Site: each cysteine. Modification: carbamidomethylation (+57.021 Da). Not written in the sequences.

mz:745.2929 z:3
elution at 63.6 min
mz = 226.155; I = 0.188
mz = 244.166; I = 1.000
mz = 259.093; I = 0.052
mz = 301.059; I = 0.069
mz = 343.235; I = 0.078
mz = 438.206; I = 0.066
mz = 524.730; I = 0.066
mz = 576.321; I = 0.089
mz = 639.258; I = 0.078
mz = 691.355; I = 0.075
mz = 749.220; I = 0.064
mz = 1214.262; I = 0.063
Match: RKQYDS(ph)DGDDDEEEEVPK - 90%
PTMs: phosphorylation on S6
Molecular formula: C87H133N24O43P
Monoisotopic mass: 2232.8696 Da
Error: -5.7 ppm
Protein match: Nucleolin homolog 1 (nucl-1, O45181)
Position in protein: 191-208
Precursor neutral mass: 2232.857 Da
Order not fixed by the main ion series: R1-Y4, S6-E15, P17-K18
Labelled peaks:
mz,ion
226.155,y2-H2O
244.166,y2
259.093,int. EE
343.235,y3
438.206,b7-H3PO4^2
576.321,b4
639.258,b11-H3PO4^2
691.355,b5

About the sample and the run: The sample derives from Caenorhabditis elegans. Digested with trypsin. MS instrument: Q Exactive HF | fragmentation: HCD.